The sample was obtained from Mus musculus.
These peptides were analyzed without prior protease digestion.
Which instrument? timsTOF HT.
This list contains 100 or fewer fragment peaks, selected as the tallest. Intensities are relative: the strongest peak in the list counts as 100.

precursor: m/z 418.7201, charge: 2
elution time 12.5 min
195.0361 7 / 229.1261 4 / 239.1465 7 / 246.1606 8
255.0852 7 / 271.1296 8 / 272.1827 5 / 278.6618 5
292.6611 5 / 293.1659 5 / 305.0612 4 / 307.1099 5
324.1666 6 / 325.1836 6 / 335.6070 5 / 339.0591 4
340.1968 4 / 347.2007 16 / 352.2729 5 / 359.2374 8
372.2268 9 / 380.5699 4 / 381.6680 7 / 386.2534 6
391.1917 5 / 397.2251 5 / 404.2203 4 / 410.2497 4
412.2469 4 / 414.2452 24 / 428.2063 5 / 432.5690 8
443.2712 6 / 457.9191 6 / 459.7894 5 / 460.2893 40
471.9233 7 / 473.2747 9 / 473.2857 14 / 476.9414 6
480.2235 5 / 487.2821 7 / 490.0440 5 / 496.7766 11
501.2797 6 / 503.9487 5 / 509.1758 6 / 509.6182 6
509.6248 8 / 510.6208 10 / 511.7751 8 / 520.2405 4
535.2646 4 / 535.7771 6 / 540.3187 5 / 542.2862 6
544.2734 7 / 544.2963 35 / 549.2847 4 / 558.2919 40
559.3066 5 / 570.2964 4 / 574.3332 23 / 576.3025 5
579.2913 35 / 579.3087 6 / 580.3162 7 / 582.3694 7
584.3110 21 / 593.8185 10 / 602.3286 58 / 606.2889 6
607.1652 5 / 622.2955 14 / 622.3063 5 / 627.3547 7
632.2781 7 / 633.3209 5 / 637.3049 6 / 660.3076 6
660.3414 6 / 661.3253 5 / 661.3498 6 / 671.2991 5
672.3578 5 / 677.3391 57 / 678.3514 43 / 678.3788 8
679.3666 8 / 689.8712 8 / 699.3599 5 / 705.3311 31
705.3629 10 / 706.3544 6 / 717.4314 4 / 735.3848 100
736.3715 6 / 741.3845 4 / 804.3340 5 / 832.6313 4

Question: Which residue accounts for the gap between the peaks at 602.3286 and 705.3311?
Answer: The difference is 103.0025, which corresponds to cysteine (C), residue mass 103.0092.

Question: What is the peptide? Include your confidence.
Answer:
  TGVRTSCL	0.99

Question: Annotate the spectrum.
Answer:
- 292.66: b6-H2O^2
- 386.25: a4
- 397.23: b4-NH3
- 414.25: b4
- 574.33: a6
- 579.29: y5
- 584.31: b6-H2O
- 602.33: b6
- 660.34: y6-H2O
- 661.33: y6-NH3
- 677.34: a7
- 678.35: y6
- 705.33: b7
- 735.38: y7

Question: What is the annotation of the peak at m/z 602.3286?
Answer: The peak at m/z 602.3286 is assigned to b6, which represents the first 6 residues (TGVRTS), charge 1+.

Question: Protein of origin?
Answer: Estradiol 17-beta-dehydrogenase 11 (Hsd17b11, Q9EQ06), residues 209 to 216.

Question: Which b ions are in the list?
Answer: b4, b6 and b7.

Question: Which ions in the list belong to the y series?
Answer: y5, y6 and y7.